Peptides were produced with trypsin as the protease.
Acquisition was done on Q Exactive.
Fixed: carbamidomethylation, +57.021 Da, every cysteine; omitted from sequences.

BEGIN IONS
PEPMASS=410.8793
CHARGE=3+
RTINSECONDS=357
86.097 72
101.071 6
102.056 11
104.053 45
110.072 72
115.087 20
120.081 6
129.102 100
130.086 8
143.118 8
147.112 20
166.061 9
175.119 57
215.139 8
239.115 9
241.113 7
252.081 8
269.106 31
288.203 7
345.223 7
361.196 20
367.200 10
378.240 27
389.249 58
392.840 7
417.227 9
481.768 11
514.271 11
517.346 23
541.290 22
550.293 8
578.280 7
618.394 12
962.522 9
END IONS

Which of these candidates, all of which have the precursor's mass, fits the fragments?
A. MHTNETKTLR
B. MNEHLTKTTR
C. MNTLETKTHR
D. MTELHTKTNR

(A)

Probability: 99%
Annotated peaks: immonium L/I 86.10; immonium E 102.06; immonium M 104.05; immonium H 110.07; y1 175.12; TL internal 215.14; HT internal 239.12; a2 241.11; b2 269.11; y2 288.20; y9^3 367.20; y3 389.25; y8^2 481.77; y4 517.35; y9-H2O^2 541.29; y9^2 550.29; y5 618.39; y8 962.52